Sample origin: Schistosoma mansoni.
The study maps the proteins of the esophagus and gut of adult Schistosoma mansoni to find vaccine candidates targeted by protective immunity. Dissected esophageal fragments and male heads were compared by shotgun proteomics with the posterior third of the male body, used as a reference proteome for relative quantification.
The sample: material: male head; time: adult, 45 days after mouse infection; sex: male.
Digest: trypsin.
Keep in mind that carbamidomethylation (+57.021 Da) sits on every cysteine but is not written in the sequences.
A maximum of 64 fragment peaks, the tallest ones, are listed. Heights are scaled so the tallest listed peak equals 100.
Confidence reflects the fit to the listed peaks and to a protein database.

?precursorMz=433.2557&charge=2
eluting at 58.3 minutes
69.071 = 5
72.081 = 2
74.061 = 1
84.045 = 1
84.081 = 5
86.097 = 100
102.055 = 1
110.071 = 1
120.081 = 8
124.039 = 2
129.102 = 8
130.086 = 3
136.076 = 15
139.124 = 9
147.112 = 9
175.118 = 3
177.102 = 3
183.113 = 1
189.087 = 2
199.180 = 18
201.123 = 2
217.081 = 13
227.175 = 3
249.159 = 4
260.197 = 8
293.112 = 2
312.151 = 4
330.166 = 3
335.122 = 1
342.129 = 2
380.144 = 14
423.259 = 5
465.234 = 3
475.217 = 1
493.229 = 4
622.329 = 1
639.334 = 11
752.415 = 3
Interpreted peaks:
147.112 → y1
260.197 → y2
423.259 → y3
639.334 → y5
752.415 → y6
227.175 → b2
129.102 → y1-H2O
130.086 → y1-NH3
199.180 → a2
183.113 → LS-H2O internal
189.087 → SE-CO internal
201.123 → LS internal
217.081 → SE internal
293.112 → EY internal
330.166 → LSE internal
380.144 → SEY internal
493.229 → LSEY internal
84.045 → E-H2O immonium
84.081 → K-NH3 immonium
86.097 → L/I immonium
102.055 → E immonium
136.076 → Y immonium
First choice: ILSEYIK
Chance of being right: 98%
Competing matches: none in contention
Modifications: none
Chemical formula: C41H68N8O12
Monoisotopic mass: 864.4957 Da
Precursor error: +1.4 ppm
Intensity explained: 82%
Observed mass: 864.497 Da
Stretches of unproven order: S3-E4